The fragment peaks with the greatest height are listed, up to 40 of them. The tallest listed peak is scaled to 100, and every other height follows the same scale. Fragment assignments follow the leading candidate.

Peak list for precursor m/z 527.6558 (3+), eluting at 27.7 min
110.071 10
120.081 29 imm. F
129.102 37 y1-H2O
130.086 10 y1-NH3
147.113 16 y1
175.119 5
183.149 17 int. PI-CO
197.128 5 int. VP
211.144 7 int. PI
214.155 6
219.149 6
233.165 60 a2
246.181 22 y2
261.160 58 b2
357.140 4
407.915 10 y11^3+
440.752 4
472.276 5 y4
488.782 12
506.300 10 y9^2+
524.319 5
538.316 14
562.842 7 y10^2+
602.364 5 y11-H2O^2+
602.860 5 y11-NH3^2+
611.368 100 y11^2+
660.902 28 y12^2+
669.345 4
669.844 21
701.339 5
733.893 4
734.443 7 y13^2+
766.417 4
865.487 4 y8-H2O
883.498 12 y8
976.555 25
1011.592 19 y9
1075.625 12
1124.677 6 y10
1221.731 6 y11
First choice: LFVPIKGRPTPEVK
Certainty: 99%
Formula: C75H125N19O18
Precursor error: +0.4 ppm
Intensity explained: 77%
Cleavages seen: 9 of 13
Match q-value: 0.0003
Precursor neutral mass: 1579.946 Da
Residues whose order the peaks leave open: G7-T10, P11-E12

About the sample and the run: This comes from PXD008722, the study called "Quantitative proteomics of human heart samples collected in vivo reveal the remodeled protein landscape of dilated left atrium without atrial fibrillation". Species of origin: Homo sapiens. Recorded for this sample: material: right atrium biopsy; clinical group: mitral valve regurgitation; fraction: 6. Cleavage enzyme: trypsin. The fragmentation method was HCD, and the measurements were made on Q Exactive.